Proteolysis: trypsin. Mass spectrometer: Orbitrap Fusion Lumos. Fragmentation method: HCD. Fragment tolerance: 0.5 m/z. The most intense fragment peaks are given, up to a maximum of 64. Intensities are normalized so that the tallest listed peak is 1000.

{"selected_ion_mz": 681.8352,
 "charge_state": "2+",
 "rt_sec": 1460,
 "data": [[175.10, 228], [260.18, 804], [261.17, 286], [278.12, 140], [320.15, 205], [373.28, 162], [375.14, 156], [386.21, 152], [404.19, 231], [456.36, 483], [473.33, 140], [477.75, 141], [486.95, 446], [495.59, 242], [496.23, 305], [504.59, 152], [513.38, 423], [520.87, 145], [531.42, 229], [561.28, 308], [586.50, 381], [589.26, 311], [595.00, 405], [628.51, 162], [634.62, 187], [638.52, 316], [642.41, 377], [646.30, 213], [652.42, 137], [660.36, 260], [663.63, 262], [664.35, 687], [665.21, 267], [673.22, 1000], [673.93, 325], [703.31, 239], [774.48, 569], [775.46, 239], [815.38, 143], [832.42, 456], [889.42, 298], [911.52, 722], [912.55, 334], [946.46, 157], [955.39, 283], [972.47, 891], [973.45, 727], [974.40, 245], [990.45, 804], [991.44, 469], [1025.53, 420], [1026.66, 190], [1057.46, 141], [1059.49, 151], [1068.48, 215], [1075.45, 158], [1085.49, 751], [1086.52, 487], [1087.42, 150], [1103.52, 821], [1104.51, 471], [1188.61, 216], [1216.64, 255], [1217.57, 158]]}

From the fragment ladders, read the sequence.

For the precursor at m/z 681.8352 in charge state 2+, the neutral mass is 1361.656 Da.

The y series goes from the C-terminus, and its starting value is water plus a proton (19.018):
y2 260.18: +241.16 = a gap consistent with K/Q + L/I
y3 373.28: +113.10 = L/I
y5 531.42: +158.14 = a gap consistent with A + S, or G + T
y6 660.36: +128.94 = E
y7 774.48: +114.12 = N
y8 911.52: +137.04 = H
y9 1025.53: +114.01 = N
y10 1188.61: +163.08 = Y
Last y -> MH+ (whole peptide): 174.05 = a gap consistent with A + C, or S + S

b series read N-terminus first; origin at a proton (1.007):
b2 175.10: +174.09 = a gap consistent with A + C, or S + S
b? 589.26: +414.16 = an open gap
b? 703.31: +114.05 = N
b? 832.42: +129.11 = E
b? 889.42: +57.00 = G
b? 990.45: +101.03 = T
b? 1103.52: +113.07 = L/I
b? 1216.64: +113.12 = L/I
From the final b ion to the full peptide (MH+, water subtracted): 128.01 = K/Q

That gives (174.09 Da)YNHNEGTLL(K/Q); these steps do not settle the rest. I and L are not distinguished.

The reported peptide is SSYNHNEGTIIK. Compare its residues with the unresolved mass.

SS accounts for the 174.09 gap (calc. 174.064).
The whole peptide comes to 1361.658 Da, against 1361.656 measured.

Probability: 99%
Fragment annotation:
b2: 175.10
y2: 260.18
b3-H2O: 320.15
y3: 373.28
y8^2 or y4-H2O: 456.36
y9^2 or y5-H2O: 513.38
y5: 531.42
a5: 561.28
b5: 589.26
y10^2: 595.00
y11^2: 638.52
y6: 660.36
precursor-H2O^2: 673.22
b6: 703.31
y7: 774.48
y7+i: 775.46
b7-NH3: 815.38
b7: 832.42
b8: 889.42
y8: 911.52
y8+i: 912.55
b9: 990.45
b9+i: 991.44
y9: 1025.53
y9+i: 1026.66
b10-H2O: 1085.49
b10-H2O+i: 1086.52
b10: 1103.52
b10+i: 1104.51
y10: 1188.61
b11: 1216.64
b11+i: 1217.57